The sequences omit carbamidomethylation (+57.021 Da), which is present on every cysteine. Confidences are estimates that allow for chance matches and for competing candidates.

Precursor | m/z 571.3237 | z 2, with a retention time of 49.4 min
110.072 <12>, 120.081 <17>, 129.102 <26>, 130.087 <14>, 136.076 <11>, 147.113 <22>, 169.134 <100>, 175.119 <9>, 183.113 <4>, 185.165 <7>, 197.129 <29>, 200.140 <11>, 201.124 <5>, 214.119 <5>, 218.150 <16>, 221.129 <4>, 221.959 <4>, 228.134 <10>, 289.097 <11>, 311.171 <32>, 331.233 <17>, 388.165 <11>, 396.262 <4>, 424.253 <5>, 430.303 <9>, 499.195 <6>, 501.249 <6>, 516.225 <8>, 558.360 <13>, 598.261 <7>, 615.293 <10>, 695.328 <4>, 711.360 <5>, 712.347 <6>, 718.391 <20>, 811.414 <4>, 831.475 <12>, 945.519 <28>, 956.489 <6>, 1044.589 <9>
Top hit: PVNLCGAVLAK, almost certain
Theoretical neutral mass: 1140.6325 Da | Precursor mass error: +0.3 ppm | Explained intensity: 77% | Backbone bonds with an ion: 9 of 10 | Protein: UDP-glucuronosyltransferase 1A4 (UGT1A4, P22310) | Taxon: Homo sapiens | Order not shown by the fragments: G6-A7
Assignments: 129.102 y(1)-18 | 130.087 y(1)-17 | 147.113 y(1) | 169.134 a(2) | 197.129 b(2) | 200.140 y(2)-18 | 201.124 y(2)-17 | 214.119 int VN | 218.150 y(2) | 228.134 int NL | 289.097 int CGA | 311.171 b(3) | 331.233 y(3) | 388.165 int NLC | 396.262 a(4) | 424.253 b(4) | 430.303 y(4) | 558.360 y(6) | 712.347 b(7) | 718.391 y(7) | 811.414 b(8) | 831.475 y(8) | 945.519 y(9) | 1044.589 y(10)

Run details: Taxon: Homo sapiens. Sample details: material: liver tissue; method: LC-MS/MS, Q Exactive HF. Precursors were fragmented using HCD.